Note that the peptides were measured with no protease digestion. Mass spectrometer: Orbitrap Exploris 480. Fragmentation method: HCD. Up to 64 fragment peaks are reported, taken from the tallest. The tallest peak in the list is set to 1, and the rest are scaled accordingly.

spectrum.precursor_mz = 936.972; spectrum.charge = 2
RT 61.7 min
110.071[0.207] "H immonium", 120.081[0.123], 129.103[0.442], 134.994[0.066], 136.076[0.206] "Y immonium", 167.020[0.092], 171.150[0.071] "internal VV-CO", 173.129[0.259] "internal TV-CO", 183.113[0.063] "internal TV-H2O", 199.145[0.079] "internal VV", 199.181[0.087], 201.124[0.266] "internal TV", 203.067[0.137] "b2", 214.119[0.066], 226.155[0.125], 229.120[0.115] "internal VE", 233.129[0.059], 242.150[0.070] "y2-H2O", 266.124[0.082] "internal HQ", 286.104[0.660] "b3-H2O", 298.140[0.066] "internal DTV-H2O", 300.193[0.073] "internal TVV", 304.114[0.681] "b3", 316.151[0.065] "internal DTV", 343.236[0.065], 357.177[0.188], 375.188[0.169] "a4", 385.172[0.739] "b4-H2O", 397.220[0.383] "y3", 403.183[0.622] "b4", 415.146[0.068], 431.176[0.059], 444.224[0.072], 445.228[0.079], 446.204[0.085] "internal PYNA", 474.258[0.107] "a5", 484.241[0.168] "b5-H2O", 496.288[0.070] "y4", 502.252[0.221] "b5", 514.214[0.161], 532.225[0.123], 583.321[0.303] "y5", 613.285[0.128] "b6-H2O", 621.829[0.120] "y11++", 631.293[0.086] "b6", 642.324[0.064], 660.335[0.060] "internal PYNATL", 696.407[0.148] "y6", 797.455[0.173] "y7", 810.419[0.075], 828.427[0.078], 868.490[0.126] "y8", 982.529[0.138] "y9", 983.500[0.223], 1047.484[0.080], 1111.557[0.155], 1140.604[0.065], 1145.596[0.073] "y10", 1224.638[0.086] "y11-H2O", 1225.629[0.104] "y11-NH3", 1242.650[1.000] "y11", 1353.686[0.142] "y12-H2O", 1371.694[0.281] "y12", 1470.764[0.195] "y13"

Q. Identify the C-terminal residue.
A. Leucine or isoleucine (L/I)

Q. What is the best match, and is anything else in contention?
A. SDTVVEPYNATLSVHQL
ID confidence: almost certain

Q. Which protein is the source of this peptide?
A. Tubulin beta-4A chain (TUBB4A, P04350, Homo sapiens), residues 176 to 192; the same sequence is also encoded elsewhere (other genes: 7).